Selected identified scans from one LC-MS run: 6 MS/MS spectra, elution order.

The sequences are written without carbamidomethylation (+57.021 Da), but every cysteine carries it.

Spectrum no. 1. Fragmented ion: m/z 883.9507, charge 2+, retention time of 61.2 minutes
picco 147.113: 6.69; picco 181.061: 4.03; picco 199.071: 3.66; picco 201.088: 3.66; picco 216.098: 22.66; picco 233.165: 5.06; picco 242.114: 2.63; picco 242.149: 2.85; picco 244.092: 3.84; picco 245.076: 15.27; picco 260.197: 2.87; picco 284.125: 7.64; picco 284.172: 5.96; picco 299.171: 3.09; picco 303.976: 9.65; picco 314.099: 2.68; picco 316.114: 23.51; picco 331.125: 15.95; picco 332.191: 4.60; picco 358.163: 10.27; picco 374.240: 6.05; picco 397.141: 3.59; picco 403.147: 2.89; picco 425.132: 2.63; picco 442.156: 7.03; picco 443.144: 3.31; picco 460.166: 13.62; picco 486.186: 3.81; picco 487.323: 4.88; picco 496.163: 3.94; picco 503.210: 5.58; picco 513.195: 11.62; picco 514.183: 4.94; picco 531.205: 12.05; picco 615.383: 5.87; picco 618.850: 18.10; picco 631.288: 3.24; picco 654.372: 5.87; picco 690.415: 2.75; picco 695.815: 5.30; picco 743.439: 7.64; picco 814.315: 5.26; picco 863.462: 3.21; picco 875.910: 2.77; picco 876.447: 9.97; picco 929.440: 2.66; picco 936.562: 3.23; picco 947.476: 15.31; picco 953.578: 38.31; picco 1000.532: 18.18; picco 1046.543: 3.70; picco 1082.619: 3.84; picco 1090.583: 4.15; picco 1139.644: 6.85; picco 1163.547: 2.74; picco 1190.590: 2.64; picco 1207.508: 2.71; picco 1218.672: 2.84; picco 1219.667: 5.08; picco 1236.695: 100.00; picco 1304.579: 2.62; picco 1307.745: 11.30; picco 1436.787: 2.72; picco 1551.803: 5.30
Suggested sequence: SQDEAPGEPIQQLNLK, probability 99%
Order not fixed by the main ion series: S1-Q2, P9-I10
Peak annotations:
picco 147.113: 6.69 = y1; picco 181.061: 4.03 = unknown; picco 199.071: 3.66 = b2-NH3; picco 201.088: 3.66 = EA internal; picco 216.098: 22.66 = b2; picco 233.165: 5.06 = unknown; picco 242.114: 2.63 = unknown; picco 242.149: 2.85 = IQ internal; picco 244.092: 3.84 = QD internal; picco 245.076: 15.27 = DE internal; picco 260.197: 2.87 = y2; picco 284.125: 7.64 = PGE internal; picco 284.172: 5.96 = unknown; picco 299.171: 3.09 = unknown; picco 303.976: 9.65 = unknown; picco 314.099: 2.68 = b3-NH3; picco 316.114: 23.51 = DEA internal; picco 331.125: 15.95 = b3; picco 332.191: 4.60 = unknown; picco 358.163: 10.27 = unknown; picco 374.240: 6.05 = y3; picco 397.141: 3.59 = unknown; picco 403.147: 2.89 = unknown; picco 425.132: 2.63 = unknown; picco 442.156: 7.03 = b4-H2O; picco 443.144: 3.31 = b4-NH3; picco 460.166: 13.62 = b4; picco 486.186: 3.81 = unknown; picco 487.323: 4.88 = y4; picco 496.163: 3.94 = unknown; picco 503.210: 5.58 = a5; picco 513.195: 11.62 = b5-H2O; picco 514.183: 4.94 = b5-NH3; picco 531.205: 12.05 = b5; picco 615.383: 5.87 = y5; picco 618.850: 18.10 = y11 2+; picco 631.288: 3.24 = unknown; picco 654.372: 5.87 = y12 2+; picco 690.415: 2.75 = unknown; picco 695.815: 5.30 = unknown; picco 743.439: 7.64 = y6; picco 814.315: 5.26 = b8; picco 863.462: 3.21 = unknown; picco 875.910: 2.77 = unknown; picco 876.447: 9.97 = unknown; picco 929.440: 2.66 = unknown; picco 936.562: 3.23 = unknown; picco 947.476: 15.31 = unknown; picco 953.578: 38.31 = y8; picco 1000.532: 18.18 = unknown; picco 1046.543: 3.70 = unknown; picco 1082.619: 3.84 = y9; picco 1090.583: 4.15 = unknown; picco 1139.644: 6.85 = y10; picco 1163.547: 2.74 = unknown; picco 1190.590: 2.64 = unknown; picco 1207.508: 2.71 = unknown; picco 1218.672: 2.84 = unknown; picco 1219.667: 5.08 = y11-NH3; picco 1236.695: 100.00 = y11; picco 1304.579: 2.62 = unknown; picco 1307.745: 11.30 = unknown; picco 1436.787: 2.72 = y13; picco 1551.803: 5.30 = y14
Looks chimeric with: GLQVDLHSDGPAAEDTVASEQSLGQK [z=3] - b3 299.171, y3 332.191, y8 876.447, y9 947.476, y10 1046.543

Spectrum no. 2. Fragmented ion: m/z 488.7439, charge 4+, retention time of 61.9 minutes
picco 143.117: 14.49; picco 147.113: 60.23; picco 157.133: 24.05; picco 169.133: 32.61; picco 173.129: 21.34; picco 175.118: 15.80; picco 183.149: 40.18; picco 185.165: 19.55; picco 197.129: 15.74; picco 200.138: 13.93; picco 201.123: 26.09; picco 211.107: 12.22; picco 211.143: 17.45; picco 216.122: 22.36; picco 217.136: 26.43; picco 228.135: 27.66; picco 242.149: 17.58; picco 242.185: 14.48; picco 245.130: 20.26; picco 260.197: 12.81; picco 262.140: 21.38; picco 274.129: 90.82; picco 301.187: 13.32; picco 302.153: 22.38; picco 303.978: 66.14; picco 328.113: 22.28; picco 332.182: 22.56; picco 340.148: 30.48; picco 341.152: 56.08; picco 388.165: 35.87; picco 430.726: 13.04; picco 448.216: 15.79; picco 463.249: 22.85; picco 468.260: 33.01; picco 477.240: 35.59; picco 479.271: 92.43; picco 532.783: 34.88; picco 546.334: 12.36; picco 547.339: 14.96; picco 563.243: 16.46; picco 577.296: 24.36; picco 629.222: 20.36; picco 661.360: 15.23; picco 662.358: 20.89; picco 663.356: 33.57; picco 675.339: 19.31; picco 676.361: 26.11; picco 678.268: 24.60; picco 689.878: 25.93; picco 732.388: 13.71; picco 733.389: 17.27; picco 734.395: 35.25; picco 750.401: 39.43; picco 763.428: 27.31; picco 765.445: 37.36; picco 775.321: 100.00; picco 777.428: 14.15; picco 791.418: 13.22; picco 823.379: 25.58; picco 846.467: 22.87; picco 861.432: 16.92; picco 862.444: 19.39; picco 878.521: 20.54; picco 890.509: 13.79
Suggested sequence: IKPHLMSQELPDDWDK, probability 99%
Order not fixed by the main ion series: I1-K2, P3-L5, M6-Q8
Peak annotations:
picco 143.117: 14.49 = unknown; picco 147.113: 60.23 = y1; picco 157.133: 24.05 = unknown; picco 169.133: 32.61 = unknown; picco 173.129: 21.34 = unknown; picco 175.118: 15.80 = unknown; picco 183.149: 40.18 = unknown; picco 185.165: 19.55 = unknown; picco 197.129: 15.74 = b5 3+; picco 200.138: 13.93 = unknown; picco 201.123: 26.09 = unknown; picco 211.107: 12.22 = unknown; picco 211.143: 17.45 = unknown; picco 216.122: 22.36 = unknown; picco 217.136: 26.43 = unknown; picco 228.135: 27.66 = unknown; picco 242.149: 17.58 = unknown; picco 242.185: 14.48 = b2; picco 245.130: 20.26 = unknown; picco 260.197: 12.81 = unknown; picco 262.140: 21.38 = y2; picco 274.129: 90.82 = unknown; picco 301.187: 13.32 = unknown; picco 302.153: 22.38 = unknown; picco 303.978: 66.14 = unknown; picco 328.113: 22.28 = PDD internal; picco 332.182: 22.56 = unknown; picco 340.148: 30.48 = unknown; picco 341.152: 56.08 = unknown; picco 388.165: 35.87 = y6 2+; picco 430.726: 13.04 = unknown; picco 448.216: 15.79 = y3; picco 463.249: 22.85 = unknown; picco 468.260: 33.01 = b8 2+; picco 477.240: 35.59 = unknown; picco 479.271: 92.43 = unknown; picco 532.783: 34.88 = b9 2+; picco 546.334: 12.36 = unknown; picco 547.339: 14.96 = unknown; picco 563.243: 16.46 = y4; picco 577.296: 24.36 = unknown; picco 629.222: 20.36 = unknown; picco 661.360: 15.23 = unknown; picco 662.358: 20.89 = unknown; picco 663.356: 33.57 = unknown; picco 675.339: 19.31 = unknown; picco 676.361: 26.11 = unknown; picco 678.268: 24.60 = y5; picco 689.878: 25.93 = unknown; picco 732.388: 13.71 = unknown; picco 733.389: 17.27 = unknown; picco 734.395: 35.25 = unknown; picco 750.401: 39.43 = unknown; picco 763.428: 27.31 = unknown; picco 765.445: 37.36 = unknown; picco 775.321: 100.00 = y6; picco 777.428: 14.15 = unknown; picco 791.418: 13.22 = unknown; picco 823.379: 25.58 = unknown; picco 846.467: 22.87 = unknown; picco 861.432: 16.92 = unknown; picco 862.444: 19.39 = unknown; picco 878.521: 20.54 = unknown; picco 890.509: 13.79 = unknown

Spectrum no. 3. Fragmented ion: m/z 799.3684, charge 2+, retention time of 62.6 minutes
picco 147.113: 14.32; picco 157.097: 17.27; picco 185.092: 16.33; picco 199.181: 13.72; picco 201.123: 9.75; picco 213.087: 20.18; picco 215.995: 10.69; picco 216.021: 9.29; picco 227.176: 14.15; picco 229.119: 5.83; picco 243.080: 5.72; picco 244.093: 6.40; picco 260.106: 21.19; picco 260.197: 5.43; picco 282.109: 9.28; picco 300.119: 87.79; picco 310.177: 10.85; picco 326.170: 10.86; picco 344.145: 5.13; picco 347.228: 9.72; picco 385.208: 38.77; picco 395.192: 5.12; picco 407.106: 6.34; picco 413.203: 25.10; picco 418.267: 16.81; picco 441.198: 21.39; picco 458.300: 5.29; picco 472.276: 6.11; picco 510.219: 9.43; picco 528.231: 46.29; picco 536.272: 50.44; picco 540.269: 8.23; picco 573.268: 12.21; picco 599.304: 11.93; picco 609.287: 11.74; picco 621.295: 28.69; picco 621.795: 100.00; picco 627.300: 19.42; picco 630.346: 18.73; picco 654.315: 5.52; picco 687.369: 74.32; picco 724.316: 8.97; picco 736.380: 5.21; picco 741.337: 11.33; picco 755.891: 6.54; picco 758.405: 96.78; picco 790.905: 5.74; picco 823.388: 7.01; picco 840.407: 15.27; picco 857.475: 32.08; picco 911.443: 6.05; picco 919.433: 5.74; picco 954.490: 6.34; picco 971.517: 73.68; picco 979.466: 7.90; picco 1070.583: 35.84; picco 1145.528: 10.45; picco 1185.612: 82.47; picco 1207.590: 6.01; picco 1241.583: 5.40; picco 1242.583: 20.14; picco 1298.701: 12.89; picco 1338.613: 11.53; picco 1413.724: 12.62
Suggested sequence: VCMDLNETVPEYK, probability 90%
Order not fixed by the main ion series: V1-C2, D4-L5, N6-E7, T8-V9, P10-E11
Peak annotations:
picco 147.113: 14.32 = y1; picco 157.097: 17.27 = unknown; picco 185.092: 16.33 = unknown; picco 199.181: 13.72 = unknown; picco 201.123: 9.75 = unknown; picco 213.087: 20.18 = unknown; picco 215.995: 10.69 = unknown; picco 216.021: 9.29 = unknown; picco 227.176: 14.15 = unknown; picco 229.119: 5.83 = unknown; picco 243.080: 5.72 = unknown; picco 244.093: 6.40 = unknown; picco 260.106: 21.19 = b2; picco 260.197: 5.43 = unknown; picco 282.109: 9.28 = unknown; picco 300.119: 87.79 = unknown; picco 310.177: 10.85 = y2; picco 326.170: 10.86 = unknown; picco 344.145: 5.13 = unknown; picco 347.228: 9.72 = unknown; picco 385.208: 38.77 = unknown; picco 395.192: 5.12 = unknown; picco 407.106: 6.34 = unknown; picco 413.203: 25.10 = unknown; picco 418.267: 16.81 = unknown; picco 441.198: 21.39 = unknown; picco 458.300: 5.29 = unknown; picco 472.276: 6.11 = unknown; picco 510.219: 9.43 = unknown; picco 528.231: 46.29 = unknown; picco 536.272: 50.44 = y4; picco 540.269: 8.23 = unknown; picco 573.268: 12.21 = unknown; picco 599.304: 11.93 = unknown; picco 609.287: 11.74 = unknown; picco 621.295: 28.69 = unknown; picco 621.795: 100.00 = unknown; picco 627.300: 19.42 = unknown; picco 630.346: 18.73 = unknown; picco 654.315: 5.52 = unknown; picco 687.369: 74.32 = unknown; picco 724.316: 8.97 = unknown; picco 736.380: 5.21 = y6; picco 741.337: 11.33 = unknown; picco 755.891: 6.54 = unknown; picco 758.405: 96.78 = unknown; picco 790.905: 5.74 = unknown; picco 823.388: 7.01 = unknown; picco 840.407: 15.27 = unknown; picco 857.475: 32.08 = unknown; picco 911.443: 6.05 = unknown; picco 919.433: 5.74 = unknown; picco 954.490: 6.34 = unknown; picco 971.517: 73.68 = unknown; picco 979.466: 7.90 = y8; picco 1070.583: 35.84 = unknown; picco 1145.528: 10.45 = unknown; picco 1185.612: 82.47 = unknown; picco 1207.590: 6.01 = y10; picco 1241.583: 5.40 = unknown; picco 1242.583: 20.14 = unknown; picco 1298.701: 12.89 = unknown; picco 1338.613: 11.53 = y11; picco 1413.724: 12.62 = unknown
Looks chimeric with: SPDIDVNVAGPDASLK [z=2] - b2 185.092, y2 260.197, b3 300.119, y3 347.228, b4 413.203, y4 418.267, b5 528.231, b6 627.300, y6 630.346, y7 687.369, b7 741.337, y8 758.405, b8 840.407, y9 857.475, b9 911.443, y10 971.517, y11 1070.583, y12 1185.612, y13 1298.701, y14 1413.724

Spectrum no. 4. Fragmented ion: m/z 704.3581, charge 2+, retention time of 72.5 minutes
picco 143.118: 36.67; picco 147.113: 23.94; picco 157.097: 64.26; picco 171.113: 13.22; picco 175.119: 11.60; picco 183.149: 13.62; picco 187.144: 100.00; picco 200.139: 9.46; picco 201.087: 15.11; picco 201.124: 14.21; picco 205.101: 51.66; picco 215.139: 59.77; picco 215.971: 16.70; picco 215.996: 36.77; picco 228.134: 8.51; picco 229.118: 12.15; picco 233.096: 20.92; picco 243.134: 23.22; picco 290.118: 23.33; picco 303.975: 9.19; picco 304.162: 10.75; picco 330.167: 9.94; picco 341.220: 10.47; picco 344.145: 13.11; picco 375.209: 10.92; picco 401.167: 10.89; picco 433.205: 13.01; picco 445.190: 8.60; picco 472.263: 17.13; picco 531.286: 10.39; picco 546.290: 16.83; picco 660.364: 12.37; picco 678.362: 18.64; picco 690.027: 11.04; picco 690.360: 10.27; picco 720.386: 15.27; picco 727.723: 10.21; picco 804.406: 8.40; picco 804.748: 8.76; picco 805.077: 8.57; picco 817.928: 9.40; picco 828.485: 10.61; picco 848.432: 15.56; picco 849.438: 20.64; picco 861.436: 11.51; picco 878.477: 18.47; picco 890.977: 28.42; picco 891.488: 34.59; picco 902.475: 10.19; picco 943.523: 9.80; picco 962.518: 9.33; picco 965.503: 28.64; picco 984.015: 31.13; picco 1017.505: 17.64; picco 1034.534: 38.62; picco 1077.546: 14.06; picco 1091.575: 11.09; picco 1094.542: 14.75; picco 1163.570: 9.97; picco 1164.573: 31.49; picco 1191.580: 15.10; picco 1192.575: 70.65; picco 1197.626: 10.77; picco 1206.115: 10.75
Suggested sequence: EALESSLFEVQR, probability 90%
Order not fixed by the main ion series: E1-A2, S6-L7, E9-Q11
Peak annotations:
picco 143.118: 36.67 = unknown; picco 147.113: 23.94 = unknown; picco 157.097: 64.26 = unknown; picco 171.113: 13.22 = unknown; picco 175.119: 11.60 = y1; picco 183.149: 13.62 = unknown; picco 187.144: 100.00 = unknown; picco 200.139: 9.46 = unknown; picco 201.087: 15.11 = b2; picco 201.124: 14.21 = unknown; picco 205.101: 51.66 = unknown; picco 215.139: 59.77 = unknown; picco 215.971: 16.70 = unknown; picco 215.996: 36.77 = unknown; picco 228.134: 8.51 = unknown; picco 229.118: 12.15 = unknown; picco 233.096: 20.92 = unknown; picco 243.134: 23.22 = unknown; picco 290.118: 23.33 = unknown; picco 303.975: 9.19 = unknown; picco 304.162: 10.75 = unknown; picco 330.167: 9.94 = unknown; picco 341.220: 10.47 = unknown; picco 344.145: 13.11 = unknown; picco 375.209: 10.92 = unknown; picco 401.167: 10.89 = unknown; picco 433.205: 13.01 = unknown; picco 445.190: 8.60 = unknown; picco 472.263: 17.13 = unknown; picco 531.286: 10.39 = y4; picco 546.290: 16.83 = unknown; picco 660.364: 12.37 = unknown; picco 678.362: 18.64 = y5; picco 690.027: 11.04 = unknown; picco 690.360: 10.27 = unknown; picco 720.386: 15.27 = unknown; picco 727.723: 10.21 = unknown; picco 804.406: 8.40 = unknown; picco 804.748: 8.76 = unknown; picco 805.077: 8.57 = unknown; picco 817.928: 9.40 = unknown; picco 828.485: 10.61 = unknown; picco 848.432: 15.56 = unknown; picco 849.438: 20.64 = unknown; picco 861.436: 11.51 = y7-NH3; picco 878.477: 18.47 = y7; picco 890.977: 28.42 = unknown; picco 891.488: 34.59 = unknown; picco 902.475: 10.19 = unknown; picco 943.523: 9.80 = unknown; picco 962.518: 9.33 = unknown; picco 965.503: 28.64 = y8; picco 984.015: 31.13 = unknown; picco 1017.505: 17.64 = unknown; picco 1034.534: 38.62 = unknown; picco 1077.546: 14.06 = unknown; picco 1091.575: 11.09 = unknown; picco 1094.542: 14.75 = y9; picco 1163.570: 9.97 = unknown; picco 1164.573: 31.49 = unknown; picco 1191.580: 15.10 = unknown; picco 1192.575: 70.65 = unknown; picco 1197.626: 10.77 = unknown; picco 1206.115: 10.75 = unknown

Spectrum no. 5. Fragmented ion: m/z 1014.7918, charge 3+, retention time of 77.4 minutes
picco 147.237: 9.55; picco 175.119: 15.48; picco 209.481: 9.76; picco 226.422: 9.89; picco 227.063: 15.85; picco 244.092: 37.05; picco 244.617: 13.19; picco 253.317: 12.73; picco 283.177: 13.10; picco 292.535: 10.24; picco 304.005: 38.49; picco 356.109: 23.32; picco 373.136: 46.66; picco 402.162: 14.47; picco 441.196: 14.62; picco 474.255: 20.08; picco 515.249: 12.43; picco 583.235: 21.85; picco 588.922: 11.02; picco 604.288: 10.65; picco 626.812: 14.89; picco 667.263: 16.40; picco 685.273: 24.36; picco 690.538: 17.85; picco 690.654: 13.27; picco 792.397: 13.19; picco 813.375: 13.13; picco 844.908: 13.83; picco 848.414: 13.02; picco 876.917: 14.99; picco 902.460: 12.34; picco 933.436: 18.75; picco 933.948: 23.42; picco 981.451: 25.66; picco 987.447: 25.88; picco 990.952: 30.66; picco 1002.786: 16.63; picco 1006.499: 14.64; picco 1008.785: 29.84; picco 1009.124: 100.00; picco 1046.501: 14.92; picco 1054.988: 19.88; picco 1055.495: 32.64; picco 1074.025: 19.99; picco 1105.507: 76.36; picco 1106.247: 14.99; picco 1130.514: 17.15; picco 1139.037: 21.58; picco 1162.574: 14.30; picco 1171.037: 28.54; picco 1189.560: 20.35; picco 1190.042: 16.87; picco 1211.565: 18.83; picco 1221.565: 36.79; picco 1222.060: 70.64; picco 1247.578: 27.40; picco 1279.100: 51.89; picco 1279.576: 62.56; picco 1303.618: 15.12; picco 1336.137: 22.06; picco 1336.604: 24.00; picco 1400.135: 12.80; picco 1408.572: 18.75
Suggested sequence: QDELDTMTQDLQEQDRTFGAAQAQM[Oxidation]R, probability 90%
Order not fixed by the main ion series: Q1-D2, L4-D5, Q12-D15, R16-F18, G19-M25
Peak annotations:
picco 147.237: 9.55 = unknown; picco 175.119: 15.48 = y1; picco 209.481: 9.76 = unknown; picco 226.422: 9.89 = unknown; picco 227.063: 15.85 = b2-NH3; picco 244.092: 37.05 = b2; picco 244.617: 13.19 = unknown; picco 253.317: 12.73 = unknown; picco 283.177: 13.10 = unknown; picco 292.535: 10.24 = unknown; picco 304.005: 38.49 = unknown; picco 356.109: 23.32 = b3-NH3; picco 373.136: 46.66 = b3; picco 402.162: 14.47 = unknown; picco 441.196: 14.62 = unknown; picco 474.255: 20.08 = unknown; picco 515.249: 12.43 = unknown; picco 583.235: 21.85 = b5-H2O; picco 588.922: 11.02 = unknown; picco 604.288: 10.65 = unknown; picco 626.812: 14.89 = y11 2+; picco 667.263: 16.40 = unknown; picco 685.273: 24.36 = b6-NH3; picco 690.538: 17.85 = unknown; picco 690.654: 13.27 = unknown; picco 792.397: 13.19 = unknown; picco 813.375: 13.13 = unknown; picco 844.908: 13.83 = y15-CH4SO 2+; picco 848.414: 13.02 = y8; picco 876.917: 14.99 = y15 2+; picco 902.460: 12.34 = unknown; picco 933.436: 18.75 = y16 2+; picco 933.948: 23.42 = unknown; picco 981.451: 25.66 = unknown; picco 987.447: 25.88 = unknown; picco 990.952: 30.66 = y17 2+; picco 1002.786: 16.63 = unknown; picco 1006.499: 14.64 = unknown; picco 1008.785: 29.84 = prec-H2O 3+; picco 1009.124: 100.00 = prec-NH3 3+; picco 1046.501: 14.92 = unknown; picco 1054.988: 19.88 = y18 2+; picco 1055.495: 32.64 = y18 2+ M+1; picco 1074.025: 19.99 = unknown; picco 1105.507: 76.36 = y19 2+; picco 1106.247: 14.99 = unknown; picco 1130.514: 17.15 = unknown; picco 1139.037: 21.58 = y20-CH4SO 2+; picco 1162.574: 14.30 = unknown; picco 1171.037: 28.54 = y20 2+; picco 1189.560: 20.35 = y21-CH4SO 2+; picco 1190.042: 16.87 = unknown; picco 1211.565: 18.83 = unknown; picco 1221.565: 36.79 = y21 2+; picco 1222.060: 70.64 = y21 2+ M+1; picco 1247.578: 27.40 = unknown; picco 1279.100: 51.89 = unknown; picco 1279.576: 62.56 = unknown; picco 1303.618: 15.12 = unknown; picco 1336.137: 22.06 = unknown; picco 1336.604: 24.00 = unknown; picco 1400.135: 12.80 = y24 2+; picco 1408.572: 18.75 = unknown

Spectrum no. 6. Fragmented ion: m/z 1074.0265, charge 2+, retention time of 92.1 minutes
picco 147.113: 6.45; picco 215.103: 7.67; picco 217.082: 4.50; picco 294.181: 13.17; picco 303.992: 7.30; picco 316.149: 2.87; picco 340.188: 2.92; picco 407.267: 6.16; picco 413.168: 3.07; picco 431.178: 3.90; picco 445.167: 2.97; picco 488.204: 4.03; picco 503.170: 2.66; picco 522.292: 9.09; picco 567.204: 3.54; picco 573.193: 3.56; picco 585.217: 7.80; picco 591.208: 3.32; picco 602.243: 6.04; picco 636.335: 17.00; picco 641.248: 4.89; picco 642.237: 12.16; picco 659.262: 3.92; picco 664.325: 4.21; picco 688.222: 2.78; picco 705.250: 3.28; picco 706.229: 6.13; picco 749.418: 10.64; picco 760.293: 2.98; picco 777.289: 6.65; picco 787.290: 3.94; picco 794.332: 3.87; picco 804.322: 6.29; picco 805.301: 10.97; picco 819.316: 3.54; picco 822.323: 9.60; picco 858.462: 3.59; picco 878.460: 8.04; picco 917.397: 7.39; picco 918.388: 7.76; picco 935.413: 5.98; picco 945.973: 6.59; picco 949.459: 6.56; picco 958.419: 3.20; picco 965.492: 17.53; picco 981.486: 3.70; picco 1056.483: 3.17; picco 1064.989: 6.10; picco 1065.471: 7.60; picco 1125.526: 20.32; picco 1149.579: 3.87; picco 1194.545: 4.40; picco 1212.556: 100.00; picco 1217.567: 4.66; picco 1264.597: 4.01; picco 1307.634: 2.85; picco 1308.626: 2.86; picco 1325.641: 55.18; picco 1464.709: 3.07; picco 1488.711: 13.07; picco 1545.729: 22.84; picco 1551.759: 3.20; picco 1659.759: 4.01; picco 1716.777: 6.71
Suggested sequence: GQAPLESSLDSLGDISLDSSR, probability 90%
Order not fixed by the main ion series: G1-Q2, P4-E6, S8-L9, S11-L12, G13-I15, S16-R21
Peak annotations:
picco 147.113: 6.45 = unknown; picco 215.103: 7.67 = unknown; picco 217.082: 4.50 = unknown; picco 294.181: 13.17 = unknown; picco 303.992: 7.30 = unknown; picco 316.149: 2.87 = unknown; picco 340.188: 2.92 = unknown; picco 407.267: 6.16 = unknown; picco 413.168: 3.07 = unknown; picco 431.178: 3.90 = unknown; picco 445.167: 2.97 = unknown; picco 488.204: 4.03 = unknown; picco 503.170: 2.66 = unknown; picco 522.292: 9.09 = unknown; picco 567.204: 3.54 = unknown; picco 573.193: 3.56 = unknown; picco 585.217: 7.80 = unknown; picco 591.208: 3.32 = unknown; picco 602.243: 6.04 = unknown; picco 636.335: 17.00 = unknown; picco 641.248: 4.89 = unknown; picco 642.237: 12.16 = unknown; picco 659.262: 3.92 = unknown; picco 664.325: 4.21 = y6; picco 688.222: 2.78 = unknown; picco 705.250: 3.28 = unknown; picco 706.229: 6.13 = unknown; picco 749.418: 10.64 = unknown; picco 760.293: 2.98 = unknown; picco 777.289: 6.65 = unknown; picco 787.290: 3.94 = unknown; picco 794.332: 3.87 = unknown; picco 804.322: 6.29 = unknown; picco 805.301: 10.97 = unknown; picco 819.316: 3.54 = unknown; picco 822.323: 9.60 = unknown; picco 858.462: 3.59 = unknown; picco 878.460: 8.04 = unknown; picco 917.397: 7.39 = unknown; picco 918.388: 7.76 = unknown; picco 935.413: 5.98 = unknown; picco 945.973: 6.59 = y18 2+; picco 949.459: 6.56 = y9; picco 958.419: 3.20 = unknown; picco 965.492: 17.53 = unknown; picco 981.486: 3.70 = y19 2+; picco 1056.483: 3.17 = unknown; picco 1064.989: 6.10 = unknown; picco 1065.471: 7.60 = unknown; picco 1125.526: 20.32 = unknown; picco 1149.579: 3.87 = y11; picco 1194.545: 4.40 = unknown; picco 1212.556: 100.00 = unknown; picco 1217.567: 4.66 = unknown; picco 1264.597: 4.01 = y12; picco 1307.634: 2.85 = unknown; picco 1308.626: 2.86 = unknown; picco 1325.641: 55.18 = unknown; picco 1464.709: 3.07 = y14; picco 1488.711: 13.07 = unknown; picco 1545.729: 22.84 = unknown; picco 1551.759: 3.20 = y15; picco 1659.759: 4.01 = unknown; picco 1716.777: 6.71 = unknown

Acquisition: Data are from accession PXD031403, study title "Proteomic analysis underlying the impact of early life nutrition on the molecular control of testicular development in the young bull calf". The sample was prepared from Bos taurus. Holstein bull calves were fed a high or moderate plane of nutrition for the first 12 weeks of life. Testes parenchyma proteomes were compared to see how early life nutrition affects testicular development. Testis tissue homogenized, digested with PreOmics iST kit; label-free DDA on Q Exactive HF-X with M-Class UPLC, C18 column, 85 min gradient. Digestion: trypsin. Which fragmentation method? HCD.